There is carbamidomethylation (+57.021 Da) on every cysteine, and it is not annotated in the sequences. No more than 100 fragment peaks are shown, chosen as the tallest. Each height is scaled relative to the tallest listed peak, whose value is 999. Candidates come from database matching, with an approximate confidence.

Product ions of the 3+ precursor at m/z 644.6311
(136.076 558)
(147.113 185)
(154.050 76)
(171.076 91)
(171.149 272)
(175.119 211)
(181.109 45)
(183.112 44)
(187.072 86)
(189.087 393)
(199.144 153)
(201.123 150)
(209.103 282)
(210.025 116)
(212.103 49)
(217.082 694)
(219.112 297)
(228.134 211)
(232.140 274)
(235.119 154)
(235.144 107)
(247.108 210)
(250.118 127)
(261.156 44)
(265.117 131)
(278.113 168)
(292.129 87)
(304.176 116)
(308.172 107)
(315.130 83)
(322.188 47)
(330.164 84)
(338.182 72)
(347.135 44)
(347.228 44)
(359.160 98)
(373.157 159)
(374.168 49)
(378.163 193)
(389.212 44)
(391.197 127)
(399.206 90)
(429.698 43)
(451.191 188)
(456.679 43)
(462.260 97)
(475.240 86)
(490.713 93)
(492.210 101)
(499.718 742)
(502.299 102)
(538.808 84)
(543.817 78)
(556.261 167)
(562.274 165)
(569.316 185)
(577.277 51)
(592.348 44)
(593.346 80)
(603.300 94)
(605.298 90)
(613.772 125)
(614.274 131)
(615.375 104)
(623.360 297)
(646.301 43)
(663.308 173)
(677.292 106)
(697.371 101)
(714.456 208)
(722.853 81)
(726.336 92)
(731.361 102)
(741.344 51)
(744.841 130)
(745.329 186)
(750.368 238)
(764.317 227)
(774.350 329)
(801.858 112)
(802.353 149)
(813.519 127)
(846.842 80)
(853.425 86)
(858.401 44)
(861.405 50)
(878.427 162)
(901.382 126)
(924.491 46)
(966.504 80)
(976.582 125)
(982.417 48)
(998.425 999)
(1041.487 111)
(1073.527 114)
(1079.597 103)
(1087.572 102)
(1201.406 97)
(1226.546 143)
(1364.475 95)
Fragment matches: 136.076: Y immonium; 175.119: y1; 189.087: a2; 217.082: b2; 232.140: y2; 330.164: b3; 378.163: internal YVD; 391.197: internal LNY; 451.191: y8²⁺; 490.713: y9-H2O²⁺; 492.210: internal NYVD; 499.718: y9²⁺; 556.261: y10²⁺; 613.772: y11²⁺; 614.274: y11²⁺ isotope; 663.308: y12²⁺; 677.292: y6; 744.841: y13²⁺; 764.317: y7; 801.858: y14²⁺; 858.401: y15²⁺; 901.382: y8; 998.425: y9; 1226.546: y11
Peptide candidates:
1. SELNYVDIPHSNSEDGR, firm, 99%
Modified residues: none | Molecular formula: C80H122N24O32 | Precursor mass error: +3.0 ppm | Explained intensity: 41% | Species: Homo sapiens | Observed mass: 1930.871 Da | Residues the ladder does not order: S1-E2, N12-D15

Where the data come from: Source species: Homo sapiens. Experimental condition: strain: LoVo. The sample was digested using trypsin. The fragmentation method was HCD.